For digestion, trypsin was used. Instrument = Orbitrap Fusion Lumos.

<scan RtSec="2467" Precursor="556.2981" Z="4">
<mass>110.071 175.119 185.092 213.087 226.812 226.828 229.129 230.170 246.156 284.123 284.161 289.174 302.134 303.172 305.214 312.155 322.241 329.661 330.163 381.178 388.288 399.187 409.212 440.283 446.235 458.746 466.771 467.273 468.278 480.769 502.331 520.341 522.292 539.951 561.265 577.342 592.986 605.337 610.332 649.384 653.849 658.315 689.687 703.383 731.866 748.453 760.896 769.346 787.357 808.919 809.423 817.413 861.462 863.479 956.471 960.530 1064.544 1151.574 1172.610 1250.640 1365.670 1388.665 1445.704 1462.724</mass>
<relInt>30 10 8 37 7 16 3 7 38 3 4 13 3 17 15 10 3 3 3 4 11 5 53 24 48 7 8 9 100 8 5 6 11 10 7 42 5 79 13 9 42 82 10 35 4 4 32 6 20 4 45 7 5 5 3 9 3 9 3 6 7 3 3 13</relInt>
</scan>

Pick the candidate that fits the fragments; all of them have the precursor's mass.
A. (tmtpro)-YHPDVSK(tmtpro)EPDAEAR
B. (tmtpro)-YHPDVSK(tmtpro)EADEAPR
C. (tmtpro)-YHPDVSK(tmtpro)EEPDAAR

Answer: A, (tmtpro)-YHPDVSK(tmtpro)EPDAEAR.

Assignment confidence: very strong
Assignments: 468.278 [b1], 658.315 [y6], 605.337 [b2], 409.212 [b4++], 446.235 [y4], 809.423 [y12++], 577.342 [a2], 653.849 [y9++], 246.156 [y2], 213.087 [internal PD], 703.383 [y10++], 760.896 [y11++], 110.071 [imm H], 440.283 [a1], 787.357 [y7], 303.172 [b2++], 305.214 [tag ion], 610.332 [y8++], 522.292 [b8+++], 539.951 [y12+++], 175.119 [y1], 312.155 [internal PDV], 649.384 [internal SK(tmtpro)E], 960.530 [internal PDVSK(tmtpro)E], 185.092 [internal PD-CO], 561.265 [y5], 817.413 [b4], 458.746 [b5++], 520.341 [internal SK(tmtpro)], 769.346 [y7-H2O], 592.986 [b10+++], 502.331 [internal SK(tmtpro)-H2O], 399.187 [internal PDVS], 748.453 [internal VSK(tmtpro)E], 229.129 [y2-NH3], 284.123 [internal PDA], 302.134 [internal DVS], 329.661 [y6++]